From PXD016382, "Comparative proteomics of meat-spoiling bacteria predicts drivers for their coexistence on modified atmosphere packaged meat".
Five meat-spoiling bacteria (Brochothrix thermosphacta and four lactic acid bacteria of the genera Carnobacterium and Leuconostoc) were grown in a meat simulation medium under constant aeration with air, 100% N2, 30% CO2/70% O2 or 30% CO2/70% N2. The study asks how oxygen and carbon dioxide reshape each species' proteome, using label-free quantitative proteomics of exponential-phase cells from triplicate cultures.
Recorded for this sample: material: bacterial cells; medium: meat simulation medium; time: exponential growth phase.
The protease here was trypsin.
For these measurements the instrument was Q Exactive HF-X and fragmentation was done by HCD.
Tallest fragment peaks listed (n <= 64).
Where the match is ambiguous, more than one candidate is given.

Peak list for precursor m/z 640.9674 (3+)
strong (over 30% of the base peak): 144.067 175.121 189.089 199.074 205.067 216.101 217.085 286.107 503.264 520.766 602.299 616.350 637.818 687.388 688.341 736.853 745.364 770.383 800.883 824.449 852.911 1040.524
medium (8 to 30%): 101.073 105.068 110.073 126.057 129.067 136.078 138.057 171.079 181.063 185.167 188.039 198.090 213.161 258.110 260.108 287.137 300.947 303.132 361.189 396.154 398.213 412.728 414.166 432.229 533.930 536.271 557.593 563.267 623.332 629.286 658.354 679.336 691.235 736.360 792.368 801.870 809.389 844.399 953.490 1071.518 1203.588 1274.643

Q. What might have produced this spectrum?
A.
1. DTSQNTAYSEHALAAADR | 0.99

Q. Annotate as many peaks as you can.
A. 189.089 a2 | 745.364 y14^2+ | 216.101 internal-SQ | 637.818 y12^2+ | 217.085 b2 | 688.341 y13^2+ | 602.299 y11^2+ | 616.350 y6 | 687.388 y7 | 736.853 y14-NH3^2+ | 199.074 b2-H2O | 503.264 y5 | 852.911 y16^2+ | 1040.524 y10 | 800.883 y15-NH3^2+ | 175.121 y1 | 520.766 y10^2+ | 824.449 y8 | 286.107 b3-H2O | 412.728 y8^2+ | 1203.588 y11 | 432.229 y4 | 844.399 y16-NH3^2+ | 110.073 immonium H | 736.360 y14-H2O^2+ | 953.490 y9 | 809.389 y15^2+ | 136.078 immonium Y | 101.073 immonium Q | 198.090 internal-SQ-H2O | 679.336 y13-H2O^2+ | 361.189 y3 | 258.110 internal-AAD | 414.166 b4-H2O | 287.137 internal-NTA